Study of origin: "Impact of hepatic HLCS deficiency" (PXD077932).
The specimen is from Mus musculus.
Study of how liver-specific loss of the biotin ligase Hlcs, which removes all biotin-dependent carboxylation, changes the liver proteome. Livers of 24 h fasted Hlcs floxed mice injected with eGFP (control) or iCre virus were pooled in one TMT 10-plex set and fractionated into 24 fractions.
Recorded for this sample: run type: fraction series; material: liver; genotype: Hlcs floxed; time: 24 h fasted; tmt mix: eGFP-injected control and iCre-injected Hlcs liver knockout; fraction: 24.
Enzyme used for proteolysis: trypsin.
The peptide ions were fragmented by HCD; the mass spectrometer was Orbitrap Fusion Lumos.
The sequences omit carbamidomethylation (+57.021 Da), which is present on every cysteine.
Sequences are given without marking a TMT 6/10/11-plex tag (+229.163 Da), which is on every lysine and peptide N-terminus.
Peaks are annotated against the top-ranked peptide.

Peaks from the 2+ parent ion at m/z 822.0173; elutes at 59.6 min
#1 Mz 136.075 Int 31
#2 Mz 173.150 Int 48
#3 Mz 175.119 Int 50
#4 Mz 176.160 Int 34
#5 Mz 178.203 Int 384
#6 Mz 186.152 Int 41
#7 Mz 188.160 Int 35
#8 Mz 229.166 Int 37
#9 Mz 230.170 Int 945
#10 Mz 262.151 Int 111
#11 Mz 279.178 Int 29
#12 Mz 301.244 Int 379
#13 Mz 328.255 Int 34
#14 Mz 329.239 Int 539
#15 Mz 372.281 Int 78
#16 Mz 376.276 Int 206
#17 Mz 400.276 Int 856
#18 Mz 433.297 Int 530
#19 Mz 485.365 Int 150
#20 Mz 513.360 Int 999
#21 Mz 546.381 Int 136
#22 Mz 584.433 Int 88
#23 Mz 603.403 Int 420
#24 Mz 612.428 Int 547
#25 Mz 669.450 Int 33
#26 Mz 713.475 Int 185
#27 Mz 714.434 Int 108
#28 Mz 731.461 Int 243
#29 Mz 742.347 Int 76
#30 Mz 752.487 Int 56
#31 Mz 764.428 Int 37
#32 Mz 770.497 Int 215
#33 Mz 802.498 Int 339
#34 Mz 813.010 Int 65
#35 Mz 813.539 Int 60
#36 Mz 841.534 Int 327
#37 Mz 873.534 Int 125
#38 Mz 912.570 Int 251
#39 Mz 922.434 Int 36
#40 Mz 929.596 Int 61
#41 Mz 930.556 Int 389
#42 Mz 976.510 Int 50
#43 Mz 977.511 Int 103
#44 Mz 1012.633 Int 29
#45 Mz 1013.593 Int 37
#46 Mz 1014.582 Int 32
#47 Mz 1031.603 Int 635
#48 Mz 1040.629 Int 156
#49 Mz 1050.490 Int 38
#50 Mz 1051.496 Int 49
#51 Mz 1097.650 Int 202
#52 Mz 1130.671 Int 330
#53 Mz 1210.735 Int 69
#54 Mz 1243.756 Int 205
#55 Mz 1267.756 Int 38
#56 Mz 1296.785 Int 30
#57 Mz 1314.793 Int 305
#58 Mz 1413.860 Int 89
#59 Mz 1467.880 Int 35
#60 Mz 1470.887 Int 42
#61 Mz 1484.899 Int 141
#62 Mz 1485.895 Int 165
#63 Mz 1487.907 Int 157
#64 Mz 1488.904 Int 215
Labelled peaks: 376.276 -> y1 +K | 433.297 -> y2 +G | 546.381 -> y3 +I | 603.403 -> y4 +G | 731.461 -> y5 +Q | 802.498 -> y6 +A | 873.534 -> y7 +A | 930.556 -> y8 +G | 1031.603 -> y9 +T | 1130.671 -> y10 +V | 1243.756 -> y11 +L | 1314.793 -> y12 +A | 329.239 -> b1 +V | 400.276 -> b2 +A | 513.360 -> b3 +L | 612.428 -> b4 +V | 713.475 -> b5 +T | 770.497 -> b6 +G | 841.534 -> b7 +A | 912.570 -> b8 +A | 1040.629 -> b9 +Q | 1097.650 -> b10 +G | 1210.735 -> b11 +I | 1267.756 -> b12 +G | 714.434 -> y5-17 | 1013.593 -> y9-18 | 1014.582 -> y9-17 | 1296.785 -> y12-18 | 752.487 -> b6-18 | 301.244 -> a1 | 372.281 -> a2 | 485.365 -> a3 | 584.433 -> a4 | 813.539 -> a7 | 1012.633 -> a9 | 813.010 -> parent-18^2+ | 230.170 -> intact tag
Proposed peptide: VALVTGAAQGIGK
How sure: 99%
Lower-ranked matches: n/a
Modifications: only the fixed ones; Calculated mass: 1642.0183 Da; Explained intensity: 83%; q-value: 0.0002; Source protein: 15-hydroxyprostaglandin dehydrogenase [NAD(+)] (Hpgd, Q8VCC1); Protein positions: 7-19; Protein's organism: Mus musculus; Precursor neutral mass: 1642.020 Da; Residues the ladder does not order: none